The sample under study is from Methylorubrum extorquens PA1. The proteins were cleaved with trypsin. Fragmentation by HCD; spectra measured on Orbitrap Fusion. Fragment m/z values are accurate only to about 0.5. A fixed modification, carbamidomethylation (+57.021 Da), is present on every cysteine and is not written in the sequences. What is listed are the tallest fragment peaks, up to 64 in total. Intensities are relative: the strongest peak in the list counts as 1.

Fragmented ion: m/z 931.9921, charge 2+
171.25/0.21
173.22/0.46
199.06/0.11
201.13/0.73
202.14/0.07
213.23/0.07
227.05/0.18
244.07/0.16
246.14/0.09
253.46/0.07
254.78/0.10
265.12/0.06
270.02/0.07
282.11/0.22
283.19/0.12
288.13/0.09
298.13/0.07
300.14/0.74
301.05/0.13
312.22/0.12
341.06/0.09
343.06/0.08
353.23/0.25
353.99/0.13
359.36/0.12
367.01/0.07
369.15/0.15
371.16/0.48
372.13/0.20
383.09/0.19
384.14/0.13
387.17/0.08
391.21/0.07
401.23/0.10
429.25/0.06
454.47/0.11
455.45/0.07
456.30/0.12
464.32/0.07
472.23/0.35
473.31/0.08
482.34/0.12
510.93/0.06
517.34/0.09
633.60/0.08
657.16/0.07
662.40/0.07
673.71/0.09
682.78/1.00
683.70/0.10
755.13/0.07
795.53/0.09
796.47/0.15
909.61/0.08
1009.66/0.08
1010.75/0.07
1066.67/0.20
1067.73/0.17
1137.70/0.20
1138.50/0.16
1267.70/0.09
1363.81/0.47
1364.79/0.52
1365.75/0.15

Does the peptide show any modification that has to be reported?
No, none.

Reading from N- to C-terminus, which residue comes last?
Lysine, written K.

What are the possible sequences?
#1 SIVAEPEAGTIYDGTIVK, 0.99

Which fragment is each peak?
246.14 is y2; 359.36 is y3; 517.34 is y5; 795.53 is y7; 1009.66 is y9; 1066.67 is y10; 1137.70 is y11; 1363.81 is y13; 682.78 is y13^2; 201.13 is b2; 300.14 is b3; 371.16 is b4; 282.11 is b3-H2O; 353.23 is b4-H2O; 482.34 is b5-H2O; 173.22 is a2; 472.23 is a5; 1067.73 is y10 13C; 1138.50 is y11 13C

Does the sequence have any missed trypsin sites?
None were missed.